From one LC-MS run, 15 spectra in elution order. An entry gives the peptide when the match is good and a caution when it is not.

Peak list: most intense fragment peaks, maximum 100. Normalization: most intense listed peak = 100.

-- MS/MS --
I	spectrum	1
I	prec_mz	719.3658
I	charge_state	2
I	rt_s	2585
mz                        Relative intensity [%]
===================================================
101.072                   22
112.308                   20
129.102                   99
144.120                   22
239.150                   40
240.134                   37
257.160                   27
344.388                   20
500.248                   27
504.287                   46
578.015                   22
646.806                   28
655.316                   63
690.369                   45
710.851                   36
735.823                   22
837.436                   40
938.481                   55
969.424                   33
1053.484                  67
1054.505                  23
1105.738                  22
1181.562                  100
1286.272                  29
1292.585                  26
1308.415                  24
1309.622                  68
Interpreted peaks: 504.287 is y4; 690.369 is y5; 837.436 is y6; 938.481 is y7; 1181.562 is y9; 1309.622 is y10; 655.316 is y10²⁺; 257.160 is b2; 500.248 is b4; 129.102 is y1-H2O; 1292.585 is y10-NH3; 646.806 is y10-NH3²⁺; 239.150 is b2-H2O; 240.134 is b2-NH3; 710.851 is precursor-NH3²⁺; 101.072 is imm Q
Top hit: KQQDTFWSNRK 99%
Mods: none | Formula: C63H96N20O19 | Bonds covered: 6 of 10

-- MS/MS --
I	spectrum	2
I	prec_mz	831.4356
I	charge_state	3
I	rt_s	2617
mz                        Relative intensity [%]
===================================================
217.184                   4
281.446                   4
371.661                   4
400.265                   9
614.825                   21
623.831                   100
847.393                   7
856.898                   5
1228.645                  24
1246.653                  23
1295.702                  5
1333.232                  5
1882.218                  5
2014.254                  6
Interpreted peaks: 400.265 is y7²⁺; 1246.653 is b12; 623.831 is b12²⁺; 847.393 is b16²⁺; 1228.645 is b12-H2O; 614.825 is b12-H2O²⁺
Top hit: GTPPPRHFAPTSGWGM[Oxidation]IVVPFPK 60%

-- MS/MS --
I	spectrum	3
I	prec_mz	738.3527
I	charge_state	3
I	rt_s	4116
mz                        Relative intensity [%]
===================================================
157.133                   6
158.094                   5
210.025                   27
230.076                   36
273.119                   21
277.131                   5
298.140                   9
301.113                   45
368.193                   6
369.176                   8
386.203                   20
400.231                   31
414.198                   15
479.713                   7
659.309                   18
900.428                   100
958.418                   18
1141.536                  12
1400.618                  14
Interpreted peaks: 400.231 is y4; 659.309 is y7; 958.418 is y10; 479.713 is y10²⁺; 900.428 is y18²⁺; 230.076 is b3; 301.113 is b4; 414.198 is b5; 158.094 is y1-NH3; 273.119 is a4; 386.203 is a5
Top hit: GGDAIPASSRETLPSDSGDGPAR 90%
Mods: none | Formula: C89H145N29O37 | Bonds covered: 6 of 22

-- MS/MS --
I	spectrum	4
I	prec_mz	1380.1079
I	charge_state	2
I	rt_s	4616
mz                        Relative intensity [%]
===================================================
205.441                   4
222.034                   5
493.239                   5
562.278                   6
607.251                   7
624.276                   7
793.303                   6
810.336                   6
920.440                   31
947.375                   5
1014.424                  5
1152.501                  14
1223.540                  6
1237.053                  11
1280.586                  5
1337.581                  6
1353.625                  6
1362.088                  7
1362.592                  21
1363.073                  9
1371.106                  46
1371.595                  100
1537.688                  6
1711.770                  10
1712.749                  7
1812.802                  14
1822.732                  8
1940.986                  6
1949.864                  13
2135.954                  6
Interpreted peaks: 562.278 is y4; 920.440 is y7; 1223.540 is y10; 1337.581 is y11; 1537.688 is y13; 1711.770 is y15; 1812.802 is y16; 1949.864 is y17; 2135.954 is y19; 1237.053 is y22²⁺; 624.276 is b6; 810.336 is b8; 607.251 is b6-NH3; 793.303 is b8-NH3; 1822.732 is b18-NH3; 1371.106 is precursor-H2O²⁺; 1371.595 is precursor-NH3²⁺
Top hit: QASHAEGEHTSSSLNSTDWATQMQR 90%
Mods: none | Formula: C111H171N37O44S | Bonds covered: 10 of 24

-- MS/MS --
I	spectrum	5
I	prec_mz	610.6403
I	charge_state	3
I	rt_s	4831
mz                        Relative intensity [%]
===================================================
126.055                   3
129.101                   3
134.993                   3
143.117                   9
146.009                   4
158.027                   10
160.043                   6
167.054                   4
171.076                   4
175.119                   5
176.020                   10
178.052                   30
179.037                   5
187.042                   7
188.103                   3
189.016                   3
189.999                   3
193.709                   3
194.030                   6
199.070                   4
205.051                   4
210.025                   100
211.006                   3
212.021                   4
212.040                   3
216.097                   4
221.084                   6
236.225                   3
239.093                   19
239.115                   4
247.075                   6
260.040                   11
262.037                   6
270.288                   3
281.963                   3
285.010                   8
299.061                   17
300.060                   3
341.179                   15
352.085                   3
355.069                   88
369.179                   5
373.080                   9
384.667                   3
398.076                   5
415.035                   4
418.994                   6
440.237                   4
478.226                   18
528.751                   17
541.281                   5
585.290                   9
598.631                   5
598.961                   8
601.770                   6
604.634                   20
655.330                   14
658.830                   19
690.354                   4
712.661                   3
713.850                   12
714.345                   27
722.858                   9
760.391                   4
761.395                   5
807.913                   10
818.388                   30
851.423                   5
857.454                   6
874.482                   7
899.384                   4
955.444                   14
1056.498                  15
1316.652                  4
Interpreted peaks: 175.119 is y1; 440.237 is y3; 541.281 is y4; 655.330 is y5; 818.388 is y6; 955.444 is y7; 478.226 is y7²⁺; 1056.498 is y8; 528.751 is y8²⁺; 585.290 is y9²⁺; 1316.652 is y10; 658.830 is y10²⁺; 722.858 is y11²⁺; 807.913 is y13²⁺; 851.423 is y14²⁺; 216.097 is b2; 713.850 is y11-H2O²⁺; 714.345 is y11-NH3²⁺; 199.070 is b2-NH3; 369.179 is b4-NH3; 857.454 is b8-H2O; 188.103 is a2; 604.634 is precursor-H2O³⁺
Top hit: QSGIQFLTHYNTHQR 99%
Mods: none | Formula: C80H120N26O24 | Bonds covered: 12 of 14

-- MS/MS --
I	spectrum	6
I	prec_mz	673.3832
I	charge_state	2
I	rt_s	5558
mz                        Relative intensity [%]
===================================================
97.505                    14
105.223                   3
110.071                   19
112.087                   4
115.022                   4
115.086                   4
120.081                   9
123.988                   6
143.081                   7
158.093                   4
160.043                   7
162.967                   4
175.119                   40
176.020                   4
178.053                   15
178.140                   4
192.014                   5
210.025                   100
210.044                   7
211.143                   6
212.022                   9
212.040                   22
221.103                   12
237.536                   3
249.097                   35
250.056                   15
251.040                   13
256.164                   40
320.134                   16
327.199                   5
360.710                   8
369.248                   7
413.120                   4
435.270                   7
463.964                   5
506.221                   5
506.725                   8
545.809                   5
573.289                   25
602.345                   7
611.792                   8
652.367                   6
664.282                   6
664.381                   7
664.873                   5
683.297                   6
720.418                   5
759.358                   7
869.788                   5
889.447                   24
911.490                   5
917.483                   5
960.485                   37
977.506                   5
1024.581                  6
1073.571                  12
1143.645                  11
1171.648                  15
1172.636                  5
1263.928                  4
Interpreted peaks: 175.119 is y1; 435.270 is y3; 720.418 is y5; 977.506 is y8; 545.809 is y9²⁺; 602.345 is y10²⁺; 143.081 is b2; 256.164 is b3; 369.248 is b4; 911.490 is b9; 1024.581 is b10; 1171.648 is b11; 158.093 is y1-NH3; 889.447 is y7-NH3; 960.485 is y8-NH3; 1073.571 is y9-NH3; 115.086 is a2; 1143.645 is a11; 664.381 is precursor-H2O²⁺; 664.873 is precursor-NH3²⁺; 112.087 is imm R-NH3; 120.081 is imm F
Top hit: AALIAGERELFR 99%
Mods: none | Formula: C60H100N18O17 | Bonds covered: 7 of 11

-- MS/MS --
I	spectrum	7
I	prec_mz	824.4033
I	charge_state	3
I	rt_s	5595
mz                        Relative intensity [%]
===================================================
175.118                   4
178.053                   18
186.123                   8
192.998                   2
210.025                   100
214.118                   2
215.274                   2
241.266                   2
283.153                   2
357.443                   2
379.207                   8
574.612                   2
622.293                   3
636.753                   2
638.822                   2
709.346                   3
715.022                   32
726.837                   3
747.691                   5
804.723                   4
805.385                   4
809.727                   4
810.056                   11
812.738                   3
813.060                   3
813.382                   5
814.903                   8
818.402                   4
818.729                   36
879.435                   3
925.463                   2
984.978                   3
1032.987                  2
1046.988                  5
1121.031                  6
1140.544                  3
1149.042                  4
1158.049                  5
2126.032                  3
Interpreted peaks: 175.118 is y1; 379.207 is y3; 622.293 is y5; 638.822 is y10²⁺; 814.903 is y14²⁺; 879.435 is y15²⁺; 715.022 is y19³⁺; 214.118 is b2; 726.837 is b14²⁺; 925.463 is b17²⁺; 1046.988 is b19²⁺; 1149.042 is b21²⁺; 709.346 is y12-NH3²⁺; 2126.032 is y19-NH3; 1121.031 is y20-NH3²⁺; 186.123 is a2; 818.402 is precursor-H2O³⁺; 818.729 is precursor-NH3³⁺
Top hit: NVDSAAREHGTGWAQLRNEFGR 90%
Mods: none | Formula: C104H159N37O34 | Bonds covered: 9 of 21

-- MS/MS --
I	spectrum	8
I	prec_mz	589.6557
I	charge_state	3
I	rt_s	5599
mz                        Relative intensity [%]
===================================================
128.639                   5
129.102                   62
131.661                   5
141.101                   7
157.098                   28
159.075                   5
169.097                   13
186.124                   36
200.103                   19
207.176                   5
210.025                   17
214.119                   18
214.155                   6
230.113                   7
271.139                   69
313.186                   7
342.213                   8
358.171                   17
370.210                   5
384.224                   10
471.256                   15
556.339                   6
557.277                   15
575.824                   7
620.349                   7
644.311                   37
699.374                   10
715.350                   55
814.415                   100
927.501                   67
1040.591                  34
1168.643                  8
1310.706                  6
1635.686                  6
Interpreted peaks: 557.277 is y5; 644.311 is y6; 715.350 is y7; 358.171 is y7²⁺; 814.415 is y8; 927.501 is y9; 1040.591 is y10; 1168.643 is y11; 620.349 is y12²⁺; 1310.706 is y13; 699.374 is y14²⁺; 157.098 is b2; 271.139 is b3; 370.210 is b4; 575.824 is y11-H2O²⁺; 129.102 is a2; 342.213 is a4; 159.075 is int. SA; 186.124 is int. VN-CO; 200.103 is int. AQ; 214.119 is int. VN; 230.113 is int. SAA; 313.186 is int. VNV; 384.224 is int. AAQL
Top hit: GVNVSAAQLIVASGHTSR 99%
Mods: none | Formula: C74H127N25O25 | Bonds covered: 12 of 17

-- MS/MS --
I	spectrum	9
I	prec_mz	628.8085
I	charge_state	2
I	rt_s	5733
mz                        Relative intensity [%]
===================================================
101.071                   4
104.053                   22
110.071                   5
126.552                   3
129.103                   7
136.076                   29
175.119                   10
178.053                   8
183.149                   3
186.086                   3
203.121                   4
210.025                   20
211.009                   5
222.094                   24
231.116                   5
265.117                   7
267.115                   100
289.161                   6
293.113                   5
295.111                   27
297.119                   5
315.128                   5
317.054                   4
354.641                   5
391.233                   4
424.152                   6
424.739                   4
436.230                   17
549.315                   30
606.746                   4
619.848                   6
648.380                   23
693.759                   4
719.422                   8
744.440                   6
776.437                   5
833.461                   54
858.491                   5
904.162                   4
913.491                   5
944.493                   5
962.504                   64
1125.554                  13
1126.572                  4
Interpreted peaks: 175.119 is y1; 289.161 is y2; 436.230 is y3; 549.315 is y4; 648.380 is y5; 776.437 is y6; 833.461 is y7; 962.504 is y8; 1125.554 is y9; 295.111 is b2; 424.152 is b3; 944.493 is y8-H2O; 267.115 is a2; 186.086 is int. GQ; 265.117 is int. YE-CO; 293.113 is int. YE; 297.119 is int. EGQ-H2O; 315.128 is int. EGQ; 101.071 is imm Q; 104.053 is imm M; 136.076 is imm Y
Top hit: MYEGQVLFNR 99%
Mods: none | Formula: C56H85N15O16S | Bonds covered: 9 of 9

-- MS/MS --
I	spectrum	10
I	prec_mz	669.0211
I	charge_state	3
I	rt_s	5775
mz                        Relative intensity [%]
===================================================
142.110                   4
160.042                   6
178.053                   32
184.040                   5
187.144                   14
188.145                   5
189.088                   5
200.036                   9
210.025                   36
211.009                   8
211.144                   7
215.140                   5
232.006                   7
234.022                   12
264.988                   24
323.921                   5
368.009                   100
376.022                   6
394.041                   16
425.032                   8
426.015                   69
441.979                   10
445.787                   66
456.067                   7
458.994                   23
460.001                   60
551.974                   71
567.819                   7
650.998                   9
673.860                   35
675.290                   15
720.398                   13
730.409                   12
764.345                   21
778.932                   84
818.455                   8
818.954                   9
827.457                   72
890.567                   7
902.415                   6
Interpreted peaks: 890.567 is y7; 445.787 is y7²⁺; 567.819 is y9²⁺; 673.860 is y11²⁺; 730.409 is y12²⁺; 778.932 is y13²⁺; 827.457 is y14²⁺; 551.974 is y14³⁺; 189.088 is b2; 818.455 is y14-H2O²⁺; 818.954 is y14-NH3²⁺
Top hit: TSYPPLPDEDHRLLVPR 90%
Mods: none | Formula: C90H141N25O27 | Bonds covered: 7 of 16

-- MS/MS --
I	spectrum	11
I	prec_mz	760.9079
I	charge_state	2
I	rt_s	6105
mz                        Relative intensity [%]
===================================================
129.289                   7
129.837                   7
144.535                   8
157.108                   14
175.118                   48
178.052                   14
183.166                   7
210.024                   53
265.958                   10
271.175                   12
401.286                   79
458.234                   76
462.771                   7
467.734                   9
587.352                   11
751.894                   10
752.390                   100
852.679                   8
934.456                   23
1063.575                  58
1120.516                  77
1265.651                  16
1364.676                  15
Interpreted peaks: 175.118 is y1; 401.286 is y3; 587.352 is y5; 1063.575 is y9; 458.234 is b4; 934.456 is b8; 467.734 is b8²⁺; 1120.516 is b10; 157.108 is y1-H2O; 271.175 is y2-NH3; 751.894 is precursor-H2O²⁺; 752.390 is precursor-NH3²⁺
Top hit: RVSDAYLEADILR 90%
Mods: none | Formula: C66H109N19O22 | Bonds covered: 4 of 12

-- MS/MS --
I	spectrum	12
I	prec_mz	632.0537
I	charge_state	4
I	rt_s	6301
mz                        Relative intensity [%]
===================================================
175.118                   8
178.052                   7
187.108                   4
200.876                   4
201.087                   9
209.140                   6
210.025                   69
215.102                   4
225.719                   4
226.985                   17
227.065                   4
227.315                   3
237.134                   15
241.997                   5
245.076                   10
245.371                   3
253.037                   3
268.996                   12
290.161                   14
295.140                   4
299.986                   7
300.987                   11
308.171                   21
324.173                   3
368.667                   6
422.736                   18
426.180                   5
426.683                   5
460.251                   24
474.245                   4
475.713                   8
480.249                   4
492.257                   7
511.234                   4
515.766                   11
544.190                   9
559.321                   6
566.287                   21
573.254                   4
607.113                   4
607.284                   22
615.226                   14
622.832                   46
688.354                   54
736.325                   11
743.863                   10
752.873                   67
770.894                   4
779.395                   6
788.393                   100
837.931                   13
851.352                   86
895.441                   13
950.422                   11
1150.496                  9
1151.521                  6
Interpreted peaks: 175.118 is y1; 460.251 is y4; 559.321 is y5; 422.736 is y7²⁺; 480.249 is y8²⁺; 515.766 is y9²⁺; 566.287 is y10²⁺; 622.832 is y11²⁺; 752.873 is y13²⁺; 788.393 is y14²⁺; 837.931 is y15²⁺; 895.441 is y16²⁺; 237.134 is b2; 308.171 is b3; 492.257 is b5; 607.284 is b6; 736.325 is b7; 368.667 is b7²⁺; 851.352 is b8; 426.180 is b8²⁺; 950.422 is b9; 475.713 is b9²⁺; 511.234 is b10²⁺; 1150.496 is b11; 743.863 is y13-H2O²⁺; 779.395 is y14-H2O²⁺; 290.161 is b3-H2O; 474.245 is b5-H2O; 295.140 is b6-H2O²⁺; 209.140 is a2; 187.108 is int. DV-CO; 201.087 is int. AE; 215.102 is int. DV; 227.065 is int. DE-H2O; 245.076 is int. DE; 544.190 is int. PSDED; 426.683 is b8²⁺ isotope
Top hit: HVAPSDEDVAEMLTADREVPTSR 95%
Mods: none | Formula: C104H169N31O40S | Bonds covered: 17 of 22

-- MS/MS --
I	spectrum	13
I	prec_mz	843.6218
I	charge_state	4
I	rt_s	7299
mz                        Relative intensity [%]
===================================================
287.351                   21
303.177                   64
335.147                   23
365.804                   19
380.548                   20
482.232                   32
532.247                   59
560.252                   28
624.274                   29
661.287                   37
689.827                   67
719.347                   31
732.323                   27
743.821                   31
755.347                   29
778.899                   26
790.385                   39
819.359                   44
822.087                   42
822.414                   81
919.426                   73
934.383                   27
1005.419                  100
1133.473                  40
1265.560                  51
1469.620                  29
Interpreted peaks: 303.177 is y2; 532.247 is y5; 661.287 is y6; 732.323 is y7; 819.359 is y8; 934.383 is y9; 1005.419 is y10; 1133.473 is y11; 743.821 is y15²⁺; 719.347 is b6; 790.385 is b7; 919.426 is b8; 1265.560 is b11; 689.827 is b12²⁺; 755.347 is b13²⁺; 1469.620 is y15-NH3; 560.252 is b4-NH3; 624.274 is b11-H2O²⁺; 482.232 is int. PANAQ
Top hit: RYEQAAAEMSQLMMSSAPANAQADSAEGGDQR 90%
Mods: none | Formula: C134H215N43O53S3 | Bonds covered: 15 of 31

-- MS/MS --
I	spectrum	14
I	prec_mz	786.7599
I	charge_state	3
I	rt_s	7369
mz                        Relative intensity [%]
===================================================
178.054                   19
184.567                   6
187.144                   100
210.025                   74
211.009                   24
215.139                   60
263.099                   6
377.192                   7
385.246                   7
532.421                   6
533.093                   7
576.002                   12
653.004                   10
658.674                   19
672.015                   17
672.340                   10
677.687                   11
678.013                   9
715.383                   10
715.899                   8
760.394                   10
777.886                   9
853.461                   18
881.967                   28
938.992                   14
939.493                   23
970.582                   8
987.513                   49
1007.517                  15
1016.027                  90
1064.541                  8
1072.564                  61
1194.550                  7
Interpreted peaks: 377.192 is y3; 715.899 is y12²⁺; 853.461 is y15²⁺; 881.967 is y16²⁺; 938.992 is y17²⁺; 987.513 is y18²⁺; 1016.027 is y19²⁺; 677.687 is y19³⁺; 1072.564 is y20²⁺; 715.383 is y20³⁺; 215.139 is b2; 385.246 is b4; 1007.517 is y19-NH3²⁺; 187.144 is a2; 939.493 is y17²⁺ isotope
Top hit: TILGPNGGFAGEERLVKLEMAR 90%
Mods: none | Formula: C103H172N30O31S | Bonds covered: 8 of 21

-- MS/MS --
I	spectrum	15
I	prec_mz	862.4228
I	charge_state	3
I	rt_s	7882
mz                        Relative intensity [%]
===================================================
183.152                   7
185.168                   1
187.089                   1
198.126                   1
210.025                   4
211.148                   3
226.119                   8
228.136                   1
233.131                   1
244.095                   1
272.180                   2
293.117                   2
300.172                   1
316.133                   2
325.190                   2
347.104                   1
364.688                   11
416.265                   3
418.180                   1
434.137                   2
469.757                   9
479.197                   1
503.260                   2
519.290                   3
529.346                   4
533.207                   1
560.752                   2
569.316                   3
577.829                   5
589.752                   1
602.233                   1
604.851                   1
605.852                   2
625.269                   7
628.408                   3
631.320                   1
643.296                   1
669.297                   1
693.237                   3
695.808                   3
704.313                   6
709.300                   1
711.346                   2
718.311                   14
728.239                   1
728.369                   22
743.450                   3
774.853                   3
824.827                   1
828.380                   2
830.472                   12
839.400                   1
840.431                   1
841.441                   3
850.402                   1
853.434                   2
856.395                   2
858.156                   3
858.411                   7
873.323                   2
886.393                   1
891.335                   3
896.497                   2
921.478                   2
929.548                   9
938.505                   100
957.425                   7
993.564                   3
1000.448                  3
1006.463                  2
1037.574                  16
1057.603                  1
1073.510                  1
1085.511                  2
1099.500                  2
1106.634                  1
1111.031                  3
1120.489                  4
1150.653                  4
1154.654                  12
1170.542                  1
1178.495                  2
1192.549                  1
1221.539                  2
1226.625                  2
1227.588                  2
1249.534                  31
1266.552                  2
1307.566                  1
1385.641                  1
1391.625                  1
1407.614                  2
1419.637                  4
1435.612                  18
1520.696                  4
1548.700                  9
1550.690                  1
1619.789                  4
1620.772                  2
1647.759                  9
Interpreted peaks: 503.260 is y4; 631.320 is y5; 728.369 is y6; 364.688 is y6²⁺; 841.441 is y7; 938.505 is y8; 469.757 is y8²⁺; 1037.574 is y9; 519.290 is y9²⁺; 1150.653 is y10; 244.095 is b3; 828.380 is b8; 957.425 is b9; 1120.489 is b10; 560.752 is b10²⁺; 1249.534 is b11; 625.269 is b11²⁺; 1435.612 is b12; 718.311 is b12²⁺; 1548.700 is b13; 774.853 is b13²⁺; 1647.759 is b14; 711.346 is y6-NH3; 921.478 is y8-NH3; 709.300 is b12-H2O²⁺; 1221.539 is a11; 1407.614 is a12; 1520.696 is a13; 198.126 is int. PQ-CO; 226.119 is int. PQ; 300.172 is int. WI
Top hit: AGDEGERLEYEWIVPLPQQAER 99%
Mods: none | Formula: C114H173N31O38 | Bonds covered: 12 of 21

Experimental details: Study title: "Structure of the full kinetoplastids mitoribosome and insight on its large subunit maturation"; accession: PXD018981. Species listed for the study: Leishmania tarentolae and Trypanosoma cruzi cruzi. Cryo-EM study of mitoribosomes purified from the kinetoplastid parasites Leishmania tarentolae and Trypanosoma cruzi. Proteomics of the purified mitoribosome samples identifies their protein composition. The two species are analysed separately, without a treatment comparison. Proteolysis: trypsin. Data were collected on Q Exactive.